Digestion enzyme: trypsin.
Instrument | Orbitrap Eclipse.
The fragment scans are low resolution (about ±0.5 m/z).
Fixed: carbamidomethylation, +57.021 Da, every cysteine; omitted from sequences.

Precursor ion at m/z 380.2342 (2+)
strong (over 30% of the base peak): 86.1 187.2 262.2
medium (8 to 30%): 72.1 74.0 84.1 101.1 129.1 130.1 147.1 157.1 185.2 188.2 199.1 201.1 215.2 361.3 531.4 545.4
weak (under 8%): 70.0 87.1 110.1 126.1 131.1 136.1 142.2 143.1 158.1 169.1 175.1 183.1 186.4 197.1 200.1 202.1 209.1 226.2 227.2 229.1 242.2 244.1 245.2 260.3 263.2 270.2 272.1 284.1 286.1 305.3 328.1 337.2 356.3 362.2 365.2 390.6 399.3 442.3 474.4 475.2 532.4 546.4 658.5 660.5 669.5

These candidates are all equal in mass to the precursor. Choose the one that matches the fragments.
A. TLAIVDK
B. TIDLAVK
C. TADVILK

A, sequence TLAIVDK. For the b and y ions, the match counts are 9 for A, 4 for B and 3 for C.

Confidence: secure, 99%
Peak assignments: 187.2 [a2], 86.1 [imm. L/I], 262.2 [y2], 545.4 [y5], 361.3 [y3], 147.1 [y1], 72.1 [imm. V], 215.2 [b2], 129.1 [y1-H2O], 74.0 [a1], 474.4 [y4], 546.4 [y5 isotope], 244.1 [y2-H2O], 362.2 [y3 isotope], 399.3 [b4], 658.5 [y6], 197.1 [b2-H2O]